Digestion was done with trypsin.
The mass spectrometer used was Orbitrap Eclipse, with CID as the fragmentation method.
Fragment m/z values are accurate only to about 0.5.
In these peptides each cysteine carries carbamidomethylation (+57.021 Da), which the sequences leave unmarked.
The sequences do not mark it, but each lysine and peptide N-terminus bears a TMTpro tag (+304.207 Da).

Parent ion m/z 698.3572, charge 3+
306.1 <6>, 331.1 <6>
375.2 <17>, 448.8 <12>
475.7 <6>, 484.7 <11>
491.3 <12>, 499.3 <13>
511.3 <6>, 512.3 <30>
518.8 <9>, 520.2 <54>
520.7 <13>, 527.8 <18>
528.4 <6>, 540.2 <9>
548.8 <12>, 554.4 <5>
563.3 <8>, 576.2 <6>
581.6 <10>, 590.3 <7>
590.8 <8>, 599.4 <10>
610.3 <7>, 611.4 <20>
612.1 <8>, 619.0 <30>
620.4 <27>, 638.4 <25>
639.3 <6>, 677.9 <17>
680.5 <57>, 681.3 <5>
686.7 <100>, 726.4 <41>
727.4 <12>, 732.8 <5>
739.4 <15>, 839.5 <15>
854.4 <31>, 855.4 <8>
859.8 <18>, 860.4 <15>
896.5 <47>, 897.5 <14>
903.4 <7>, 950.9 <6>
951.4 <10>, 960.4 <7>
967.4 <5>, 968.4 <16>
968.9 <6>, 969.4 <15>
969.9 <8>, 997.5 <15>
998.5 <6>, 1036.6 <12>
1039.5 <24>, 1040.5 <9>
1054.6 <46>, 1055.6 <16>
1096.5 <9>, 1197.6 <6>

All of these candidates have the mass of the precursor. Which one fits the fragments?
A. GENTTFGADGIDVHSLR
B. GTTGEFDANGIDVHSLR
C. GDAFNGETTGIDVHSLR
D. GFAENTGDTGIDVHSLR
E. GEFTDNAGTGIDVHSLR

E, namely GEFTDNAGTGIDVHSLR. Count the b and y ions that match: 13 for A, 13 for B, 16 for C, 15 for D and 26 for E.

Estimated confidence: 0.99
Ion assignments: y5^2+ 306.1, y3 375.2, y8^2+ 448.8, b2 491.3, y9^2+ 499.3, y4 512.3, y10-H2O^2+ 518.8, b7^2+ 520.2, y10^2+ 527.8, b8^2+ 548.8, y11-H2O^2+ 554.4, y11^2+ 563.3, b9-H2O^2+ 590.3, b9^2+ 599.4, a3 610.3, y5 611.4, b10-H2O^2+ 619.0, y12^2+ or b3-H2O 620.4, b3 638.4, b3 13C 639.3, y13^2+ 677.9, y6 726.4, y6 13C 727.4, b12-H2O^2+ 732.8, b4 739.4, y7 839.5, b5 854.4, b5 13C 855.4, b14^2+ 859.8, y8 896.5, y8 13C 897.5, b15^2+ 903.4, b16-H2O^2+ 950.9, b6 968.4, y9 997.5, y9 13C 998.5, y10-H2O 1036.6, b7 1039.5, b7 13C 1040.5, y10 1054.6, y10 13C 1055.6, b8 1096.5, b9 1197.6